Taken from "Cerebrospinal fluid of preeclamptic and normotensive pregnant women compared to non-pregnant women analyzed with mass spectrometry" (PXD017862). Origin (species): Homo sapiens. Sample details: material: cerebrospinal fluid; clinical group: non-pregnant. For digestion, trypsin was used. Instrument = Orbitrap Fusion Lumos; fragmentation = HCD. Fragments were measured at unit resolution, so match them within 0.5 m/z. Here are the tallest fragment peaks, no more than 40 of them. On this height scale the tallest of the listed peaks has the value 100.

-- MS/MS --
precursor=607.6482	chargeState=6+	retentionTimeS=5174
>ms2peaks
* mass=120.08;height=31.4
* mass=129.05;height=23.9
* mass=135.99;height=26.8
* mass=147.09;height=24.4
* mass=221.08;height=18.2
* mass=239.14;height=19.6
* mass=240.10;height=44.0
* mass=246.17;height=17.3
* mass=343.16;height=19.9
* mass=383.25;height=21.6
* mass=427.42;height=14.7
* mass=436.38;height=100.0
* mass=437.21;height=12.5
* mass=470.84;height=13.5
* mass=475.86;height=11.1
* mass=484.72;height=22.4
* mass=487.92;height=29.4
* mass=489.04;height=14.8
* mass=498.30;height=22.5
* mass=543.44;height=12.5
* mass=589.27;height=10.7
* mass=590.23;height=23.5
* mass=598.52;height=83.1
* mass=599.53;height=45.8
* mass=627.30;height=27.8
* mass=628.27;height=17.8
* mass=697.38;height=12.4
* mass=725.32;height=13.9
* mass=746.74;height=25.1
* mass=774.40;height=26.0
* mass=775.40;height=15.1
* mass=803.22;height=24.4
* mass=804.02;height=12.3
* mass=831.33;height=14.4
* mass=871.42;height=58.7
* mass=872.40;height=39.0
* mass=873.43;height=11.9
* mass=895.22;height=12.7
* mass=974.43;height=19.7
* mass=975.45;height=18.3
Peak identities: F immonium (120.08), y_1-18 (129.05), Y immonium (135.99), y_1 (147.09), y_2 (246.17), y_3 (383.25), y_7^2+ (436.38), y_8^2+ (487.92), y_4 (498.30), y_5 (627.30), y_6 (774.40), y_6 iso1 (775.40), b_14^2+ (803.22), y_7 (871.42), y_7 iso1 (872.40), b_16^2+ (895.22), y_8 (974.43)
Best hit: FKDLGEENFKALVLIAFAQYLQQCPFEDHVK
Estimated probability: 90%
Formula: C170H254N40O47S
Precursor mass error: +0.5 ppm
Intensity explained: 51%
Bond coverage: 10 of 30
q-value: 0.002
From protein: Albumin (ALB, P02768)
Residues: 35-65
Observed mass: 3639.846 Da
Residues whose order the peaks leave open: F1-L14, I15-A16, F17-Q23